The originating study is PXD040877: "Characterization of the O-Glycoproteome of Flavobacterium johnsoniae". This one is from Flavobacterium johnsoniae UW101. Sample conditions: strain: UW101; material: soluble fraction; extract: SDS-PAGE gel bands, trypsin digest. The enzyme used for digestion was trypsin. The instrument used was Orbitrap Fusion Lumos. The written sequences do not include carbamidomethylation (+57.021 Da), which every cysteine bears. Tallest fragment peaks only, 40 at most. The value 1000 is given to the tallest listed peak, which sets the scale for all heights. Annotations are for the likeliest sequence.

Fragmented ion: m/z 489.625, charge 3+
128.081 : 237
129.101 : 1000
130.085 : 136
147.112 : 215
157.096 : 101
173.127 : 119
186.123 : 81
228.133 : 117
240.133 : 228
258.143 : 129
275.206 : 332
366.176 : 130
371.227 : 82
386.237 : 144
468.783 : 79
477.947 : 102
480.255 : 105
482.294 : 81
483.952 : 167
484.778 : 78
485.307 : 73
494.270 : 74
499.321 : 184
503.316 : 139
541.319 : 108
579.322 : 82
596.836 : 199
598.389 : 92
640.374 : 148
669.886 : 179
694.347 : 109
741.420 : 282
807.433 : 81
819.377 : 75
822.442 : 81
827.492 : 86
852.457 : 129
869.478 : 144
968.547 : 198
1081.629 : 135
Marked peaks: 147.112 (y_1) | 275.206 (y_2) | 503.316 (y_4) | 640.374 (y_5) | 741.420 (y_6) | 869.478 (y_7) | 968.547 (y_8) | 484.778 (y_8^2) | 1081.629 (y_9) | 541.319 (y_9^2) | 669.886 (y_12^2) | 186.123 (b_2) | 386.237 (b_4) | 499.321 (b_5) | 598.389 (b_6) | 827.492 (b_8) | 596.836 (b_11^2) | 129.101 (y_1-H2O) | 130.085 (y_1-NH3) | 485.307 (y_4-H2O) | 852.457 (y_7-NH3) | 482.294 (b_5-NH3) | 483.952 (prec-NH3^3) | 228.133 (int(VQ)) | 240.133 (int(GSI-H2O)) | 258.143 (int(GSI)) | 366.176 (int(HLD)) | 371.227 (int(GSII)) | 480.255 (int(QTHL)) | 494.270 (int(HLDK))
Matches: {"KGSIIVQTHLDKK": "high"}
Mods: none | Calculated monoisotopic mass: 1465.8617 Da | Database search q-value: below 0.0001 | Taxon: Flavobacterium johnsoniae | Precursor neutral mass: 1465.853 Da | Residues whose order the peaks leave open: S3-I4, L10-D11